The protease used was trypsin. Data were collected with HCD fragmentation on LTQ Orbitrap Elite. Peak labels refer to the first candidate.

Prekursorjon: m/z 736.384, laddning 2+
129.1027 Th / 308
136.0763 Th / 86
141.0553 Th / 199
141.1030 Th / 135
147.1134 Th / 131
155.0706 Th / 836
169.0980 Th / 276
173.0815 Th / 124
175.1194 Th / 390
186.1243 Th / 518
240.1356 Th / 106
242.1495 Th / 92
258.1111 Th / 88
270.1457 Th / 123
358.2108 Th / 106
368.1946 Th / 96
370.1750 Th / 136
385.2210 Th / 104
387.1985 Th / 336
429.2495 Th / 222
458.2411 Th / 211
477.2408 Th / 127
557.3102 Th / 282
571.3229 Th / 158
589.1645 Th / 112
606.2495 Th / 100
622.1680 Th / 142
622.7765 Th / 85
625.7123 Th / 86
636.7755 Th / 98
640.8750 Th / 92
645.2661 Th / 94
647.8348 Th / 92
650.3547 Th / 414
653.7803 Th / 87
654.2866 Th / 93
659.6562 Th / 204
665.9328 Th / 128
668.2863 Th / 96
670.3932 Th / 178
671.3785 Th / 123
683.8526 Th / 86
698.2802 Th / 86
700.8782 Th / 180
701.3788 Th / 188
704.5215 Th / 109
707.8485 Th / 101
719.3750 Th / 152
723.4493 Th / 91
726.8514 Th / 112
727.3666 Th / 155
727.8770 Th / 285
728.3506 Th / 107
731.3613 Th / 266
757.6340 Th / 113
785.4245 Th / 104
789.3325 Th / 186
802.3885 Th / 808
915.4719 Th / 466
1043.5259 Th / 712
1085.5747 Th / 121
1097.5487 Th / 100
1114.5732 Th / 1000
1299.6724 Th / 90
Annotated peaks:
y1 +R: 175.12
y3 +PD: 387.20
y4 +A: 458.24
y5 +L: 571.32
y6 +C(+57.02): 731.36
y7 +A: 802.39
y8 +I: 915.47
y9 +Q: 1043.53
y10 +A: 1114.57
y11 +K(+57.02): 1299.67
y11²⁺: 650.35
y12²⁺ +T: 700.88
b3 +ATK(+57.02): 358.21
b4 +A: 429.25
b5 +Q: 557.31
b6 +I: 670.39
b10: 1085.57
y3-NH3: 370.18
y10-NH3: 1097.55
prec-NH3²⁺: 727.88
int(AP-CO): 141.10
int(AP): 169.10
int(QI): 242.15
int(K(+57.02)AQ): 385.22
y12²⁺ 13C: 701.38
Best hit: ATK(+57.02)AQIAC(+57.02)LAPDR
Match confidence: strong
Modifications: carbamidomethylation on K3 and carbamidomethylation on C8
Molecular formula: C61H106N20O20S
Calculated monoisotopic mass: 1470.7613 Da
Share of listed intensity explained: 56%
Bond coverage: 11 of 12
Observed mass: 1470.753 Da